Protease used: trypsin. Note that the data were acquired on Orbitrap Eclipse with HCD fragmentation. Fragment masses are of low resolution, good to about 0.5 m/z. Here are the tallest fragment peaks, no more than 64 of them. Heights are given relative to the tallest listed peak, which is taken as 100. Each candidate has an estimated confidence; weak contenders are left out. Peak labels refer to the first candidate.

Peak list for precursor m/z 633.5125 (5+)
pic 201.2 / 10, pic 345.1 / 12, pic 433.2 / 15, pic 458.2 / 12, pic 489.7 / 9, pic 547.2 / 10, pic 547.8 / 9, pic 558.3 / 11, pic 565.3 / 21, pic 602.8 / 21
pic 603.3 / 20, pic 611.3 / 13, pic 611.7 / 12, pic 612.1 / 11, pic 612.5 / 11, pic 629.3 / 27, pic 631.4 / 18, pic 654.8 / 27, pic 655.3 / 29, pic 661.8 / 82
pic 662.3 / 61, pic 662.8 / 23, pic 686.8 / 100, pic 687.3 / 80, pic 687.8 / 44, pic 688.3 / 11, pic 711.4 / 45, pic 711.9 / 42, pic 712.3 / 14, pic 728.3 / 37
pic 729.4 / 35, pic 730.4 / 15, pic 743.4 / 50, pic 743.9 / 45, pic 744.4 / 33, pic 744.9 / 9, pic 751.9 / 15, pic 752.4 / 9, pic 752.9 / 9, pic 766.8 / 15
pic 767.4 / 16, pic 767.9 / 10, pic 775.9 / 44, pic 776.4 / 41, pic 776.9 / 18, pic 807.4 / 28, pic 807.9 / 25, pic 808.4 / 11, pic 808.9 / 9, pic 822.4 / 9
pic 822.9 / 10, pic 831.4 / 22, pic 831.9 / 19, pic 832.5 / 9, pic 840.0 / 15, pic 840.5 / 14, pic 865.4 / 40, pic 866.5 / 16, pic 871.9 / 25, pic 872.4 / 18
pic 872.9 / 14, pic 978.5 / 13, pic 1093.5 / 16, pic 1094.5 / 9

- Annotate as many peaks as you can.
  y6++ = 433.2 | y4-H2O or y8++ = 547.2 | y4 = 565.3 | y9++ = 611.3 | b10++ = 629.3 | b5 = 631.4 | y10++ = 661.8 | b11++ = 686.8 | y11++ or y5-NH3 = 711.4 | y5 = 728.3 | b12++ = 743.4 | y12++ = 775.9 | b13++ or y19+++ = 807.4 | y13++ = 840.0 | y6 = 865.4 | y6 isotope = 866.5 | b14++ = 871.9 | y7 = 978.5 | y8 = 1093.5 | y8 isotope = 1094.5

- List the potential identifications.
  LRTM(ox)LITHM(ox)QDLQEVTQDLHYENFR [0.99]